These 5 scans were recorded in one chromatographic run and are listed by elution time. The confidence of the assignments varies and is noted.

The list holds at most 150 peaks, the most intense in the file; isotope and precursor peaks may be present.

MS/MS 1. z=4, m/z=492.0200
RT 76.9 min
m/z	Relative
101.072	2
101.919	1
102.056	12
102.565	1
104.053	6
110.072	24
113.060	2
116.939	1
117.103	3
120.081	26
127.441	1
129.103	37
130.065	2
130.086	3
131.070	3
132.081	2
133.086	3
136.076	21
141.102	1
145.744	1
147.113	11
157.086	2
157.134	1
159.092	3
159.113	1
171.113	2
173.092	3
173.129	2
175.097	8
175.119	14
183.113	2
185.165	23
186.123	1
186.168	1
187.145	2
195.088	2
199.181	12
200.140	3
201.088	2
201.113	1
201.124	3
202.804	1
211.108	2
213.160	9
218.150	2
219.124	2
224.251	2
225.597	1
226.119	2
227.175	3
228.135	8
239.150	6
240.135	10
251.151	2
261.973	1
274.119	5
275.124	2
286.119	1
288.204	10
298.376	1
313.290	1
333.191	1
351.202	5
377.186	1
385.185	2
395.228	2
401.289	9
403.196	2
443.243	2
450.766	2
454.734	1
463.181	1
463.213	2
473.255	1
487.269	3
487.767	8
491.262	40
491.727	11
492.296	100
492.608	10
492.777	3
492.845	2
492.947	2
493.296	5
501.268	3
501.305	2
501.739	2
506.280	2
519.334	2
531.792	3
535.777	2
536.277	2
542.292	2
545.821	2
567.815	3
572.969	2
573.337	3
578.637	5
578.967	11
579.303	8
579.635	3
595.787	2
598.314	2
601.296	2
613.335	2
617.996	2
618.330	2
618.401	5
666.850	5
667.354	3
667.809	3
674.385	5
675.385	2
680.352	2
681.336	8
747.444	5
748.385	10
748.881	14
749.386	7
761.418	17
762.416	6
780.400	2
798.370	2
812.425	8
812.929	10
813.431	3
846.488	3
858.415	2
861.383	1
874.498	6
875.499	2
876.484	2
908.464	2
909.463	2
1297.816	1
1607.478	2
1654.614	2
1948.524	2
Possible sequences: {"IVQKYGYTHLSTGDLLR via the M+1 peak": 0.90}
Assignments:
mz,ion
101.072,Q immonium
110.072,H immonium
136.076,Y immonium
175.119,y(1)
185.165,a(2)
186.168,a(2) 13C
213.160,b(2)
288.204,y(2)
401.289,y(3)
487.269,p-H2O++++
506.280,y(9)++
573.337,y(5)
666.850,y(12)++
667.354,y(12)++ 13C
674.385,y(6)
675.385,y(6) 13C
748.385,y(13)++
748.881,y(13)++ 13C
749.386,y(13)++ 13C2
761.418,y(7)
762.416,y(7) 13C
812.425,y(14)++
812.929,y(14)++ 13C
813.431,y(14)++ 13C2
874.498,y(8)
875.499,y(8) 13C

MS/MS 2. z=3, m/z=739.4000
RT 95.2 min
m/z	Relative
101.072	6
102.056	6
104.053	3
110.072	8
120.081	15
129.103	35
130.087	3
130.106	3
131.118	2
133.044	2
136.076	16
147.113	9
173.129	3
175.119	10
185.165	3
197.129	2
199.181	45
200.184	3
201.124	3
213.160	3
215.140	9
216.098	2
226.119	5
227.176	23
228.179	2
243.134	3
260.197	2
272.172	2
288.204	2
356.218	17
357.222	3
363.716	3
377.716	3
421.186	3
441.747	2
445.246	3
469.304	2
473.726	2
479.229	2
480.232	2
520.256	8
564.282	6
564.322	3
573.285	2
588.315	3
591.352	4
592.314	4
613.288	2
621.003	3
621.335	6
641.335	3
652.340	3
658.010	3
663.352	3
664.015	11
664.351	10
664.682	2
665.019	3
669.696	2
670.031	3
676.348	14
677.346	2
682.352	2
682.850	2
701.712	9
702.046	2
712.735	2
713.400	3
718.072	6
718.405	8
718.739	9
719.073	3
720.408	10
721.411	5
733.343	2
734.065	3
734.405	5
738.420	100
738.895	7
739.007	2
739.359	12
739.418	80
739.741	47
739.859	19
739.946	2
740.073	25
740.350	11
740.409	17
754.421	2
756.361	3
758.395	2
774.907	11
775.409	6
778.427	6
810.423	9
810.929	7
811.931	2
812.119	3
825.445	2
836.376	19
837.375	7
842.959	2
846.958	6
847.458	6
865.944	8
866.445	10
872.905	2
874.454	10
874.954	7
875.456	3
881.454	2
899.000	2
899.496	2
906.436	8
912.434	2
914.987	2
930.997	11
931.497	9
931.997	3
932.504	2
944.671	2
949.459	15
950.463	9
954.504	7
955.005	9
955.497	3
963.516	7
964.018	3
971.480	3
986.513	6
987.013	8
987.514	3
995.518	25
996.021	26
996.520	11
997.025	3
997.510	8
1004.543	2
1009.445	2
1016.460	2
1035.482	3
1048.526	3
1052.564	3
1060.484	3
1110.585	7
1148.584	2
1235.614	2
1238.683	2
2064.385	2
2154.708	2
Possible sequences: {"LIELQAGKKSLEDQVEM[Oxidation]LR": 0.90}
Assignments:
mz,ion
101.072,Q immonium
102.056,E immonium
104.053,M immonium
175.119,y(1)
199.181,a(2)
200.184,a(2) 13C
227.176,b(2)
228.179,b(2) 13C
288.204,y(2)
356.218,b(3)
357.222,b(3) 13C
469.304,b(4)
564.282,y(4)
621.003,y(16)+++
621.335,y(16)+++ 13C
663.352,y(5)
664.015,y(17)+++
664.351,y(17)+++ 13C
664.682,y(17)+++ 13C2
665.019,y(17)+++ 13C3
682.352,y(11)++
682.850,y(11)++ 13C
701.712,y(18)+++
702.046,y(18)+++ 13C
713.400,b(13)++
718.072,p-CH4SO+++
718.405,p-CH4SO+++ 13C
718.739,p-CH4SO+++ 13C2
719.073,p-CH4SO+++ 13C3
774.907,y(13)++
775.409,y(13)++ 13C
778.427,y(14)-CH4SO++
810.423,y(14)++
810.929,y(14)++ 13C
865.944,y(15)-NH3++
866.445,y(15)-NH3++ 13C
874.454,y(15)++
874.954,y(15)++ 13C
875.456,y(15)++ 13C2
899.000,y(16)-CH4SO++
899.496,y(16)-CH4SO++ 13C
906.436,y(7)
930.997,y(16)++
931.497,y(16)++ 13C
931.997,y(16)++ 13C2
932.504,y(16)++ 13C3
963.516,y(17)-CH4SO++
964.018,y(17)-CH4SO++ 13C
971.480,y(8)-CH4SO
986.513,y(17)-H2O++
987.013,y(17)-H2O++ 13C
987.514,y(17)-H2O++ 13C2
995.518,y(17)++
996.021,y(17)++ 13C
996.520,y(17)++ 13C2
997.025,y(17)++ 13C3
1035.482,y(8)

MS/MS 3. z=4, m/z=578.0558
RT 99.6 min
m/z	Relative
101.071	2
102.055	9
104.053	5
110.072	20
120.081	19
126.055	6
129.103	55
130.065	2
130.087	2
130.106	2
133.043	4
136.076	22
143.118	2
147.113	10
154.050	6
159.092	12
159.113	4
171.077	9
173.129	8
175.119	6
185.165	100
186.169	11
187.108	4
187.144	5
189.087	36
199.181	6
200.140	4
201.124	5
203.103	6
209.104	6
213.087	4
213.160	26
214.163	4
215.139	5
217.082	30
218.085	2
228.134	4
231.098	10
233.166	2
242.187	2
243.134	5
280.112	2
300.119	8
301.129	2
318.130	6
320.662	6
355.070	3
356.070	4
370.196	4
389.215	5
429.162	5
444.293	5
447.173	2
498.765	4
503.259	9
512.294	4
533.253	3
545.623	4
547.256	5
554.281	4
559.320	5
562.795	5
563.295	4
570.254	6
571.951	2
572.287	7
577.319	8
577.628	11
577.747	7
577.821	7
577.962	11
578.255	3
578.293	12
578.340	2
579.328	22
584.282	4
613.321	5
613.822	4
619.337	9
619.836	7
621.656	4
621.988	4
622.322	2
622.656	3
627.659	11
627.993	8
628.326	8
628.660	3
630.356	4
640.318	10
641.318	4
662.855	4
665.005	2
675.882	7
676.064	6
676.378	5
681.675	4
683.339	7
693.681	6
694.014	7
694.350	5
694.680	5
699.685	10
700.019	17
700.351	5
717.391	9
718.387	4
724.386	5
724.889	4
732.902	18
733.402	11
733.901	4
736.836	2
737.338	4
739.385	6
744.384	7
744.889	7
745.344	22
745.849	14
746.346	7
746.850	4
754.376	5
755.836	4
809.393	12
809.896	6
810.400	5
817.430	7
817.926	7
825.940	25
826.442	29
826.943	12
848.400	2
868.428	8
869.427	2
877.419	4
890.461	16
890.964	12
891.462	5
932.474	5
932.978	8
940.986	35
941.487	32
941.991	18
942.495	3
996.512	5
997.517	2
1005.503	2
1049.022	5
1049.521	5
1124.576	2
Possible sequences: {"LVSETEWNLLQKEVHNAGNK": 0.99}
Assignments:
mz,ion
101.071,Q immonium
102.055,E immonium
110.072,H immonium
129.103,y(1)-H2O
130.087,y(1)-NH3
130.106,y(1)-H2O 13C
147.113,y(1)
159.092,W immonium
159.113,int. VS-CO
185.165,a(2)
186.169,a(2) 13C
187.108,int. VS
189.087,int. SE-CO
200.140,int. NL-CO
203.103,int. ET-CO
213.087,int. ET-H2O
213.160,b(2)
214.163,b(2) 13C
217.082,int. SE
218.085,int. SE 13C
228.134,int. NL
231.098,int. ET
300.119,int. SET-H2O
301.129,int. WN
318.130,int. SET
320.662,y(6)++
370.196,y(7)++
389.215,y(4)
447.173,int. SETE
498.765,y(9)++
503.259,y(5)
554.281,y(10)-NH3++
562.795,y(10)++
563.295,y(10)++ 13C
619.337,y(11)++
619.836,y(11)++ 13C
627.659,y(16)+++
627.993,y(16)+++ 13C
628.326,y(16)+++ 13C2
628.660,y(16)+++ 13C3
640.318,y(6)
641.318,y(6) 13C
675.882,y(12)++
676.378,y(12)++ 13C
699.685,y(18)+++
700.019,y(18)+++ 13C
700.351,y(18)+++ 13C2
724.386,y(13)-NH3++
724.889,y(13)-NH3++ 13C
732.902,y(13)++
733.402,y(13)++ 13C
733.901,y(13)++ 13C2
739.385,y(7)
817.430,y(14)-NH3++
817.926,y(14)-NH3++ 13C
825.940,y(14)++
826.442,b(14)-H2O++
826.943,b(14)-H2O++ 13C
868.428,y(8)
869.427,y(8) 13C
890.461,y(15)++
890.964,y(15)++ 13C
891.462,y(15)++ 13C2
932.474,y(16)-NH3++
932.978,y(16)-NH3++ 13C
940.986,y(16)++
941.487,y(16)++ 13C
941.991,y(16)++ 13C2
942.495,y(16)++ 13C3
1005.503,y(17)++
1049.022,y(18)++
1049.521,y(18)++ 13C
1124.576,y(10)

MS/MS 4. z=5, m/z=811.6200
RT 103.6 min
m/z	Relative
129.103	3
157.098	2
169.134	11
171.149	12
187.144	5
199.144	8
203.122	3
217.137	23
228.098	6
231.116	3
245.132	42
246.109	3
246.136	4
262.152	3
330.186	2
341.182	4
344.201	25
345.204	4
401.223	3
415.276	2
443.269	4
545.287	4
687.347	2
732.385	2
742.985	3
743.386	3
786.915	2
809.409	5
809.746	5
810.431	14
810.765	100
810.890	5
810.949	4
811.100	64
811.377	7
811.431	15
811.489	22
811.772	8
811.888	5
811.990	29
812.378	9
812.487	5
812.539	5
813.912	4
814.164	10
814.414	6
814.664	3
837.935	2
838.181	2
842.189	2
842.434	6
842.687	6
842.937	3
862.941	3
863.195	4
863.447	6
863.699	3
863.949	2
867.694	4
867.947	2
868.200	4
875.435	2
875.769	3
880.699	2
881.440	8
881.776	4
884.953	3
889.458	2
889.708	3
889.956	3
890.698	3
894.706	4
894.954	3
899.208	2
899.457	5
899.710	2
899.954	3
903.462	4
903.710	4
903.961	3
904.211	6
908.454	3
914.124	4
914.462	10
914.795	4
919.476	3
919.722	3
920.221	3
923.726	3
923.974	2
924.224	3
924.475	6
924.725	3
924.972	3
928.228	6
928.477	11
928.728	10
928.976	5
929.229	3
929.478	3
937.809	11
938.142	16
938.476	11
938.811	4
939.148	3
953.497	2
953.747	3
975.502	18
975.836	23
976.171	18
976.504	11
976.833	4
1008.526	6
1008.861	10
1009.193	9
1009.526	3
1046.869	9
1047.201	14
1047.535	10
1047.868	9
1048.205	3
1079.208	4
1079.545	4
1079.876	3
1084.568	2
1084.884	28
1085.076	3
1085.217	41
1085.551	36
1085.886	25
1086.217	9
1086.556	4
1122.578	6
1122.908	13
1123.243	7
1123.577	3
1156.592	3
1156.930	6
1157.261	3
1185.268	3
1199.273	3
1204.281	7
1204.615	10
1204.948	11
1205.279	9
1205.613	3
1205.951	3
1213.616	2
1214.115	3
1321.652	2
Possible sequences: {"IMVVGSTINDVLAVN[Deamidated]TPKDAAQQDAKAEENKKEPLC[Carbamidomethyl]R": 0.55, "IMVVGSTIN[Deamidated]DVLAVNTPKDAAQQDAKAEENKKEPLC[Carbamidomethyl]R": 0.15, "IMVVGSTINDVLAVNTPKDAAQQDAKAEENKKEPLC[Carbamidomethyl]R via the M+1 peak": 0.15, "IMVVGSTINDVLAVNTPKDAAQ[Deamidated]QDAKAEENKKEPLC[Carbamidomethyl]R": 0.05}
Assignments, assuming the first:
mz,ion
217.137,a(2)
228.098,int. GST-H2O
245.132,b(2)
246.109,int. GST
246.136,b(2) 13C
330.186,int. MVV
341.182,int. PKD
344.201,b(3)
345.204,b(3) 13C
415.276,a(4)
443.269,b(4)
545.287,y(4)
687.347,y(11)++
742.985,y(34)^5
786.915,y(13)++
809.409,y(21)+++
809.746,y(21)+++ 13C
881.440,y(23)+++
881.776,y(23)+++ 13C
899.457,y(15)-H2O++
899.954,y(15)-H2O++ 13C
908.454,y(15)++
914.462,y(24)+++
914.795,y(24)+++ 13C
1084.884,b(31)+++
1085.217,b(31)+++ 13C
1085.551,b(31)+++ 13C2
1085.886,b(31)+++ 13C3
1156.592,y(31)+++
1156.930,y(31)+++ 13C
1157.261,y(31)+++ 13C2
1213.616,y(21)++
1214.115,y(21)++ 13C
1321.652,y(23)++

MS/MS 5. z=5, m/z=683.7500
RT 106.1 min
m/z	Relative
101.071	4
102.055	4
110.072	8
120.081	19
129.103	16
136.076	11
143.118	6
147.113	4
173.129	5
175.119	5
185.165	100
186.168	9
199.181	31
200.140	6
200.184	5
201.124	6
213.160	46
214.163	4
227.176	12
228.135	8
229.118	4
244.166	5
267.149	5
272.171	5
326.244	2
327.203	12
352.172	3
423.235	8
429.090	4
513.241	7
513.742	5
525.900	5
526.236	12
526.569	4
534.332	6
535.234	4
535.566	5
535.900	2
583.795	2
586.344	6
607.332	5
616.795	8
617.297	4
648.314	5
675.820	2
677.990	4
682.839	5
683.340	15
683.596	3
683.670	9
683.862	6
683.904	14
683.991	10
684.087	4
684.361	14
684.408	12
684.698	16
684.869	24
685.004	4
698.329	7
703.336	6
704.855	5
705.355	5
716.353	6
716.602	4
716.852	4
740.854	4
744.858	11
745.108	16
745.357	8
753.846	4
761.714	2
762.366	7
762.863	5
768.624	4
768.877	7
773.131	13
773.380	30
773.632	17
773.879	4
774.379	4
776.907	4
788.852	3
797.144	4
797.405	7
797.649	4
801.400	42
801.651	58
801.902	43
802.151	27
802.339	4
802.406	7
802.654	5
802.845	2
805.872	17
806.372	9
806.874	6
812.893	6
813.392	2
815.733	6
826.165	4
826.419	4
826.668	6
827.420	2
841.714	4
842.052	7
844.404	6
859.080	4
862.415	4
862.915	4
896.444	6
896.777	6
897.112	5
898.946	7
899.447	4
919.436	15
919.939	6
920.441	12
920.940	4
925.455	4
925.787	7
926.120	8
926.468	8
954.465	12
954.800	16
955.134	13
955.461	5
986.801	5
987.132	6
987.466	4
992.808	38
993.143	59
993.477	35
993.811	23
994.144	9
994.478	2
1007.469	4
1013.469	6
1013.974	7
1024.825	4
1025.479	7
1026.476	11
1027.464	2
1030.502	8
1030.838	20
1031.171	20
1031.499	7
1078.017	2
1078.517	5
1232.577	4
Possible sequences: {"IVLLDSSLEYKKGESQTDIEITREEDFTR": 0.99}
Assignments:
mz,ion
101.071,Q immonium
102.055,E immonium
120.081,F immonium
136.076,Y immonium
175.119,y(1)
185.165,a(2)
186.168,a(2) 13C
213.160,b(2)
214.163,b(2) 13C
326.244,b(3)
423.235,y(3)
583.795,y(9)++
648.314,y(10)++
704.855,y(11)++
705.355,y(11)++ 13C
762.366,y(12)++
762.863,y(12)++ 13C
812.893,y(13)++
813.392,y(13)++ 13C
815.733,y(20)+++
896.444,y(22)+++
896.777,y(22)+++ 13C
897.112,y(22)+++ 13C2
925.455,y(23)+++
925.787,y(23)+++ 13C
926.120,y(23)+++ 13C2
954.465,y(24)+++
954.800,y(24)+++ 13C
955.134,y(24)+++ 13C2
955.461,y(24)+++ 13C3
992.808,y(25)+++
993.143,y(25)+++ 13C
993.477,y(25)+++ 13C2
993.811,y(25)+++ 13C3
1013.469,y(17)++
1013.974,y(17)++ 13C
1030.502,y(26)+++
1030.838,y(26)+++ 13C
1031.171,y(26)+++ 13C2
1031.499,y(26)+++ 13C3

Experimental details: The sample under study is from Homo sapiens. Recorded for this sample: strain: K562; material: cytoplasmic fraction; extract: total protein; method: nanoLC-MS/MS Q Exactive Plus, data-dependent. Proteolysis: trypsin. Fragmentation used: HCD.